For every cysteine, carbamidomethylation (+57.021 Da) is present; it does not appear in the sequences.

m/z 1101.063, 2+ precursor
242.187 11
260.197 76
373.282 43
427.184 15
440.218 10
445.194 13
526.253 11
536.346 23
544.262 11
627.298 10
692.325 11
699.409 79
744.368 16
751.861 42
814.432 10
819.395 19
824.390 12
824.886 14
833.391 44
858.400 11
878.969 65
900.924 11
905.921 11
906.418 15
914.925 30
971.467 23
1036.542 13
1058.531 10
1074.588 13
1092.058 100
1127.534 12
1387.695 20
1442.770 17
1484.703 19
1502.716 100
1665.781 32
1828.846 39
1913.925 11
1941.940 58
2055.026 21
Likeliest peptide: ESLDVTNPRDFIDYYLIK
Confidence: 0.99
Molecular formula: C101H153N23O32 | Theoretical neutral mass: 2200.1052 Da | Matched intensity: 94% | Backbone bonds with an ion: 11 of 17 | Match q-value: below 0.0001
Assigned peaks:
* 260.20 = y2
* 373.28 = y3
* 536.35 = y4
* 699.41 = y5
* 814.43 = y6
* 1074.59 = y8
* 1442.77 = y11
* 878.97 = y14++
* 1036.54 = y17++
* 445.19 = b4
* 544.26 = b5
* 1127.53 = b10
* 1387.70 = b12
* 1502.72 = b13
* 751.86 = b13++
* 1665.78 = b14
* 833.39 = b14++
* 1828.85 = b15
* 914.93 = b15++
* 1941.94 = b16
* 971.47 = b16++
* 2055.03 = b17
* 242.19 = y2-H2O
* 427.18 = b4-H2O
* 526.25 = b5-H2O
* 627.30 = b6-H2O
* 1484.70 = b13-H2O
* 824.39 = b14-H2O++
* 824.89 = b14-NH3++
* 905.92 = b15-H2O++
* 906.42 = b15-NH3++
* 1913.93 = a16
* 1092.06 = precursor-H2O++
* 440.22 = internal YYL
* 744.37 = internal PRDFID

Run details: Sample species: Mus musculus. Experimental condition: material: primary hepatocytes; genotype: liver-specific Cluh knockout. Digestion enzyme: trypsin. The instrument in this experiment was Q Exactive; ions were fragmented by HCD.